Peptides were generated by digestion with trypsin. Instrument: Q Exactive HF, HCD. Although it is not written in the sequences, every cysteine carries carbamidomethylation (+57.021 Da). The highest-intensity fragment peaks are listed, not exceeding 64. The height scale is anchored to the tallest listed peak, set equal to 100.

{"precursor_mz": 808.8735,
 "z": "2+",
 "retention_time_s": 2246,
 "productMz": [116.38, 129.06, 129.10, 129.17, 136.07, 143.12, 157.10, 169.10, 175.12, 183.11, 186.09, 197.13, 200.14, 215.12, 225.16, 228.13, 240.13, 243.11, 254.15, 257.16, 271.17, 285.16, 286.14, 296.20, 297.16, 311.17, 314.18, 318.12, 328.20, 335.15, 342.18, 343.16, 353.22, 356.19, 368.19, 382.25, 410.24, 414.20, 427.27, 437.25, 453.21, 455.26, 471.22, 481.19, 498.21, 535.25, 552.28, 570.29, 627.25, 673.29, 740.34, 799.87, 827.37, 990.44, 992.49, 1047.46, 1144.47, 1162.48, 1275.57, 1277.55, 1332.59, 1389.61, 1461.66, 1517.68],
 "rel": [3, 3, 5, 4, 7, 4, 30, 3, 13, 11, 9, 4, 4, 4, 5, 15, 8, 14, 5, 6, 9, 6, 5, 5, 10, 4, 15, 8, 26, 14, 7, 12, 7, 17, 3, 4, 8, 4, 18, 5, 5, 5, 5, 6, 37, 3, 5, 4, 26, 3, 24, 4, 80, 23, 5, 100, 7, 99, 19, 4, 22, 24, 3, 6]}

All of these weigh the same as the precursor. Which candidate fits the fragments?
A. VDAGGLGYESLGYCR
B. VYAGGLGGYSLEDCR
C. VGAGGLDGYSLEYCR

C, sequence VGAGGLDGYSLEYCR.

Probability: 99%
Interpreted peaks:
129.06	int. GA
129.10	a2
136.07	immonium Y
157.10	b2
175.12	y1
186.09	int. GAG
200.14	a3
228.13	b3
243.11	int. GAGG
257.16	a4
285.16	b4
286.14	int. GLD
314.18	a5
318.12	y2-NH3
335.15	y2
342.18	b5
343.16	int. GGLD
427.27	a6
437.25	b6-H2O
455.26	b6
481.19	y3-NH3
498.21	y3
552.28	b7-H2O
570.29	b7
627.25	y4
740.34	y5
799.87	p-H2O^2+
827.37	y6
990.44	y7
1047.46	y8
1144.47	y9-H2O
1162.48	y9
1275.57	y10
1332.59	y11
1389.61	y12
1517.68	y14